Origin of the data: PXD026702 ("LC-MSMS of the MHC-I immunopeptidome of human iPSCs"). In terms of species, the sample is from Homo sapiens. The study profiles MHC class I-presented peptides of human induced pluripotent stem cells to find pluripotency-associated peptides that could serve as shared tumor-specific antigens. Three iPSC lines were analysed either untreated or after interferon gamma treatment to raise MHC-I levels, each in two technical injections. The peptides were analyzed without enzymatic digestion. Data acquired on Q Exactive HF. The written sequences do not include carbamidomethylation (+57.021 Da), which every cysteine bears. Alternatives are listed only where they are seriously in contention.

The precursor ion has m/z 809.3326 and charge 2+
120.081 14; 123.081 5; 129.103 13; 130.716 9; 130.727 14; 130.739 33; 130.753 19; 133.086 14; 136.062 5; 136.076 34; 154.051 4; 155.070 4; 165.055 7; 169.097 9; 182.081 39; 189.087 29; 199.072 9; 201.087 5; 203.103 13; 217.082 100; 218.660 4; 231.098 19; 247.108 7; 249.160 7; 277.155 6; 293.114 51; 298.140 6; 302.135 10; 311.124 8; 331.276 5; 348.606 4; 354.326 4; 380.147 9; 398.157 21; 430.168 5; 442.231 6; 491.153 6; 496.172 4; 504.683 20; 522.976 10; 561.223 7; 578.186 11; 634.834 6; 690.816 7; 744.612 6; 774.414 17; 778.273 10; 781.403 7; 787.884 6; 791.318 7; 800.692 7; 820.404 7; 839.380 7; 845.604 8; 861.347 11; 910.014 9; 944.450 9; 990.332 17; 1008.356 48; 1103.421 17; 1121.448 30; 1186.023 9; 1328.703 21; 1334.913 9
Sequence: TEAESNM(+15.99)NDLVSEY
Est. probability: 99%
Theoretical neutral mass: 1616.6512 Da | Matched intensity: 34% | Backbone bonds with an ion: 8 of 13 | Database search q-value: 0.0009 | Neutral mass: 1616.651 Da | Residues the ladder does not order: T1-E2, E4-M7, N8-D9
Explained peaks: 136.076 imm. Y, 182.081 y1, 203.103 a2, 231.098 b2, 293.114 y2-H2O, 302.135 b3, 311.124 y2, 380.147 y3-H2O, 398.157 y3, 442.231 internal-NDLV, 491.153 internal-NM(+15.99)ND, 839.380 y7, 1008.356 b9, 1121.448 b10